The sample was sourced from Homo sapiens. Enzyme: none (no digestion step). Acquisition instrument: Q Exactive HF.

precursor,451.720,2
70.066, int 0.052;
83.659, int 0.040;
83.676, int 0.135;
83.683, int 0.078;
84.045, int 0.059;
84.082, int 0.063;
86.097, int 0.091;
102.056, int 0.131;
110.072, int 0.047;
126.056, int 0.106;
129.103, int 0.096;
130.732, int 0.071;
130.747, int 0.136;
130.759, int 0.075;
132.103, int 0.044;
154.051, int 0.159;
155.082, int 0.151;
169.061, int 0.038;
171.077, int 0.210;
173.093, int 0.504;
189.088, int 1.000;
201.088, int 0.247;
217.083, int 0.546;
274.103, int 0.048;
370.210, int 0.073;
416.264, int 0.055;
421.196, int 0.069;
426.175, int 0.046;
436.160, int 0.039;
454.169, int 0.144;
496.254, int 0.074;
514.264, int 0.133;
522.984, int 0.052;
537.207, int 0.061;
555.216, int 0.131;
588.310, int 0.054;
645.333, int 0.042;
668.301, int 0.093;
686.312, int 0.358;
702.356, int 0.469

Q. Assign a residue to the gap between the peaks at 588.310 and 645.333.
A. A difference of 57.023 is observed; it matches glycine (G), residue mass 57.021.

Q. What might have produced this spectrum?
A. AEGGGDRQL
Reliability: very high, 99%

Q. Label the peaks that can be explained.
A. 84.045 -> immonium E-H2O; 86.097 -> immonium L/I; 102.056 -> immonium E; 132.103 -> y1; 173.093 -> a2; 201.088 -> b2; 416.264 -> y3; 514.264 -> y4-NH3; 588.310 -> y5; 645.333 -> y6; 702.356 -> y7

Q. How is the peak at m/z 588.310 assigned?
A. That's y5 at m/z 588.310, in other words the last 5 residues (GDRQL), charge 1+.

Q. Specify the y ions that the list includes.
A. y1, y3, y5, y6 and y7.

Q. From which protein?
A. Nuclear factor NF-kappa-B p105 subunit (NFKB1, P19838), residues 180 to 188.

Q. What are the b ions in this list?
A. b2.